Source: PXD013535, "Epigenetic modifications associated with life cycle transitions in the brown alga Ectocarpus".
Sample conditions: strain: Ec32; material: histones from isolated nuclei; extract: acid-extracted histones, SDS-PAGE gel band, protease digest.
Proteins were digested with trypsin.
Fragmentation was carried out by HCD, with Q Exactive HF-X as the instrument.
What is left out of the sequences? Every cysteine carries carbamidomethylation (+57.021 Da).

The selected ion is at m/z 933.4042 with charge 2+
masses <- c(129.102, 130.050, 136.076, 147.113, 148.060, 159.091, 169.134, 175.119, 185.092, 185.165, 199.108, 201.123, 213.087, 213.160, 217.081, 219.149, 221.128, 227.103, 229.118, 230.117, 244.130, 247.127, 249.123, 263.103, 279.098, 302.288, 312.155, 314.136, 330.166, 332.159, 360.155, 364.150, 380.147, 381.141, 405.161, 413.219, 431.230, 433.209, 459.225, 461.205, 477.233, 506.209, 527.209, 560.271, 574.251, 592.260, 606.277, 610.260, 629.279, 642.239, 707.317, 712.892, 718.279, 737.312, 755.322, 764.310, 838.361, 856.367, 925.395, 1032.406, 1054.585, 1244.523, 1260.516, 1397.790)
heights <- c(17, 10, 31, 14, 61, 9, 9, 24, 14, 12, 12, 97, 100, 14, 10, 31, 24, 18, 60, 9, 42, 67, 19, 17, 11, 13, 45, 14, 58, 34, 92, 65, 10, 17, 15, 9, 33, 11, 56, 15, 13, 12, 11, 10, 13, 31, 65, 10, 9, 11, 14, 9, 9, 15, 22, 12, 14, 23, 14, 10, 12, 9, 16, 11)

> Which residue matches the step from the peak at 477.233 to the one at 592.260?
A gap of 115.027 fits aspartate (D), residue mass 115.027.

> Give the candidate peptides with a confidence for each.
DITFDYTSTDTPDFVE - 99%

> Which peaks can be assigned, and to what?
y1-H2O: 130.050
immonium Y: 136.076
y1: 148.060
int PD-CO: 185.092
int TP: 199.108
a2: 201.123
int PD: 213.087
int TD: 217.081
int TF-CO: 221.128
b2: 229.118
y2: 247.127
int TF: 249.123
int FD: 263.103
int DY: 279.098
b3-H2O: 312.155
int DTP: 314.136
b3: 330.166
int PDF: 360.155
int TFD: 364.150
int DYT: 380.147
int TSTD: 405.161
b4-H2O: 459.225
int TPDF: 461.205
b4: 477.233
int TFDY: 527.209
b5-H2O: 574.251
b5: 592.260
y5: 606.277
y6: 707.317
b6-H2O: 737.312
b6: 755.322
b7-H2O: 838.361
b7: 856.367
b8-H2O: 925.395
b11: 1260.516